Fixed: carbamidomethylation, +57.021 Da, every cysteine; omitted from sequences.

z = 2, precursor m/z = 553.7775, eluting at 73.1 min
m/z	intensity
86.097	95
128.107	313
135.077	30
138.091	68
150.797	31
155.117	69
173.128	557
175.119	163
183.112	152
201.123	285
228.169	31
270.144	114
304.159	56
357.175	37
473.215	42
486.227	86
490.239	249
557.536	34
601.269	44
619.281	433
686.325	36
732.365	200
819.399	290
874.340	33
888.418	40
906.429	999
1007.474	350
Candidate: VTSSIEWER (prob. 0.99)
Modified residues: none
Molecular formula: C48H75N13O17
Calculated mass: 1105.5404 Da
Mass error: +0.1 ppm
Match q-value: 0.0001
Observed mass: 1105.540 Da
Residues the ladder does not order: none
Assignments: 86.097 = Imm-L/I; 173.128 = a2+; 175.119 = y1+; 183.112 = b2-H2O+; 201.123 = b2+; 270.144 = b3-H2O+; 304.159 = y2+; 357.175 = b4-H2O+; 473.215 = y3-NH3+; 490.239 = y3+; 601.269 = y4-H2O+; 619.281 = y4+; 732.365 = y5+; 819.399 = y6+; 888.418 = y7-H2O+; 906.429 = y7+; 1007.474 = y8+

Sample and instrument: The study covers Leishmania tarentolae and Trypanosoma cruzi cruzi. Protein digestion was performed with trypsin. The mass spectrometer used for acquisition was Q Exactive.